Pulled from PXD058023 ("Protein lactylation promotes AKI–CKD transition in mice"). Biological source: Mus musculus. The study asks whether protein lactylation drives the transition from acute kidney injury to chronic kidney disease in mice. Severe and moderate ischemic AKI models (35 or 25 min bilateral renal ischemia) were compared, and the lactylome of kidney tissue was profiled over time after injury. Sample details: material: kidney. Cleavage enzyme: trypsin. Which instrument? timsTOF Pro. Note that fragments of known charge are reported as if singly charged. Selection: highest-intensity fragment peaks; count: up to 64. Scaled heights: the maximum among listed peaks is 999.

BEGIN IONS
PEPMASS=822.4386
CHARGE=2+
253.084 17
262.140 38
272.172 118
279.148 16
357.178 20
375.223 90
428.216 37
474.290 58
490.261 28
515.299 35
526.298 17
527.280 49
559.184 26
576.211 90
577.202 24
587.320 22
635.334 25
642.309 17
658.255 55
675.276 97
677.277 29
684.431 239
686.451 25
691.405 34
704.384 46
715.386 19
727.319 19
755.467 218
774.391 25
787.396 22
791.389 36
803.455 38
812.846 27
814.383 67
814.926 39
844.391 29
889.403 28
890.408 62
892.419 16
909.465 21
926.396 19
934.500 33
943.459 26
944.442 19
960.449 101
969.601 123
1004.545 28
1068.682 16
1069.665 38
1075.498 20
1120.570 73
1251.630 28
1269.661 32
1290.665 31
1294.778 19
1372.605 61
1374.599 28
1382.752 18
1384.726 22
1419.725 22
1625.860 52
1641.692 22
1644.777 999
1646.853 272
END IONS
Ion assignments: {"y2 +KD": 262.140, "y3 +L": 375.223, "y4 +V": 474.290, "y6 +PL": 684.431, "y7 +A": 755.467, "y8 +K[hydroxyisobutyryl]": 969.601, "y9 +V": 1068.682, "y12^2 +ANQ": 691.405, "b5": 576.211, "b6 +V": 675.276, "b7 +K[hydroxyisobutyryl]": 889.403, "b8 +A": 960.449, "b11 +PLV": 1269.661, "b11^2": 635.334, "b12 +L": 1382.752, "b5-NH3": 559.184, "b6-NH3": 658.255, "b11-H2O": 1251.630}
Potential peptides:
- DM[Oxidation]ANQVK[hydroxyisobutyryl]APLVLKD (prob. 90%)
PTMs: oxidation on M2 and hydroxyisobutyrylation on K7; Elemental formula: C71H122N18O24S; Intensity explained: 33%; Bonds covered: 8 of 13; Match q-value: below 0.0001; Protein: Parkinson disease protein 7 homolog (Park7, Q99LX0); Residues: 176-189; Taxon: Mus musculus; Measured neutral mass: 1642.863 Da; Stretches of unproven order: D1-M2, A3-Q5, P9-L10, K13-D14